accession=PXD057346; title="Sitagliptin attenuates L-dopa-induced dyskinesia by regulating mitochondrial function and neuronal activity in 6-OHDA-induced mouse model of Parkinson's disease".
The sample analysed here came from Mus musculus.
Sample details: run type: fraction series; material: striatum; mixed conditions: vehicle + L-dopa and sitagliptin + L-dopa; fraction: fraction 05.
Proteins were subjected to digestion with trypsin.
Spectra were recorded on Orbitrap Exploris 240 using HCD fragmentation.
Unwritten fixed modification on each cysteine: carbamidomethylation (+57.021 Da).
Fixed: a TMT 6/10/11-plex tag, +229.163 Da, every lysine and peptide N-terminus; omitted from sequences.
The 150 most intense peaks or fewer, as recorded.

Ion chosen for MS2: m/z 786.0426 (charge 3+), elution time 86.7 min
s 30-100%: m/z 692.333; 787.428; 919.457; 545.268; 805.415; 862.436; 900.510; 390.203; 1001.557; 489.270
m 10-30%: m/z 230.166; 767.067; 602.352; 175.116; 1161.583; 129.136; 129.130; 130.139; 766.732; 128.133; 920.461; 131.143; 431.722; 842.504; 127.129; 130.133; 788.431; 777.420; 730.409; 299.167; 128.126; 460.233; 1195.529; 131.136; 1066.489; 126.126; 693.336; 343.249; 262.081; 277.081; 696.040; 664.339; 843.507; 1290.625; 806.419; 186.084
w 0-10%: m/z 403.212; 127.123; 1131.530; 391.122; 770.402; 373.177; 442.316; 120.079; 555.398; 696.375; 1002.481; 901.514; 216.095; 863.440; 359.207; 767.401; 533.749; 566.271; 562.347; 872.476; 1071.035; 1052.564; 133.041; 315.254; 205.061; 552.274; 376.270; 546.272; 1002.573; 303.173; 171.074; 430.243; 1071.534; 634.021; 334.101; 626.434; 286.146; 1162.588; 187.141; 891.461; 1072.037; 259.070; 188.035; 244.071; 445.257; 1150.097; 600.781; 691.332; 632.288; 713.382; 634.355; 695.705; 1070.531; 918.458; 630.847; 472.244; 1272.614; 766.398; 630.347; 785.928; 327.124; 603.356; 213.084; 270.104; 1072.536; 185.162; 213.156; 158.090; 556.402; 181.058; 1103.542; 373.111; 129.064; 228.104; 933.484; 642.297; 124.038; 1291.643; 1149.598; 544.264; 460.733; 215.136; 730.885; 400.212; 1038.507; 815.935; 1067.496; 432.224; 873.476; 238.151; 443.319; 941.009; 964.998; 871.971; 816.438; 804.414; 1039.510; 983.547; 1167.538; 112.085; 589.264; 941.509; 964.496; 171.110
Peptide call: EADFLGGM[Oxidation]ECTLGQIVSQR (prob. 99%)
Formula: C96[13C]4H163N26[15N]O34S2; Calculated monoisotopic mass: 2355.1402 Da; Error: -14.5 ppm; Intensity explained: 68%; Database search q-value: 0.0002; Protein: Copine-4 (Cpne4, Q8BLR2); Position in protein: 107-125; Measured neutral mass: 2355.106 Da; Order taken from the database: L12-G13
Peaks accounted for: imm. R-NH3 112.085, imm. F 120.079, tag reporter 126.126, tag reporter 127.123, tag reporter 127.129, tag reporter 128.126, tag reporter 128.133, tag reporter 129.130, tag reporter 129.136, tag reporter 130.133, tag reporter 130.139, tag reporter 131.136, tag reporter 131.143, imm. C(cam) 133.041, y1-NH3 158.090, internal-LG 171.110, y1 175.116, internal-IV-CO 185.162, internal-GQ 186.084, internal-TL-CO 187.141, internal-GM[Oxidation] 205.061, internal-IV 213.156, internal-TL 215.136, internal-SQ 216.095, whole tag 230.166, internal-CT-H2O 244.071, internal-M[Oxidation]E-H2O 259.070, internal-CT 262.081, internal-M[Oxidation]E 277.081, y2-NH3 286.146, internal-LGQ 299.167, y2 303.173, internal-GM[Oxidation]E 334.101, b1 359.207, internal-ECT-H2O 373.111, y3-NH3 373.177, y3 390.203, internal-ECT 391.122, internal-TLGQ 400.212, b2 430.243, y4-NH3 472.244, y4 489.270, b3 545.268, b3 isotope 546.272, y5 602.352, y5 isotope 603.356, a4 664.339, b4 692.333, b4 isotope 693.336, y6-NH3 713.382, y6 730.409, y7-NH3 770.402, a5 777.420, b5 805.415, b5 isotope 806.419, b6 862.436, b6 isotope 863.440, a7 891.461, y8 900.510, y8 isotope 901.514, b7 919.457, b7 isotope 920.461, y9-H2O 983.547, y9 1001.557, b8 1066.489, b8 isotope 1067.496, b9-CH4SO 1131.530, y10 1161.583, y10 isotope 1162.588, a9 1167.538, b9 1195.529, y11-H2O 1272.614, y11 1290.625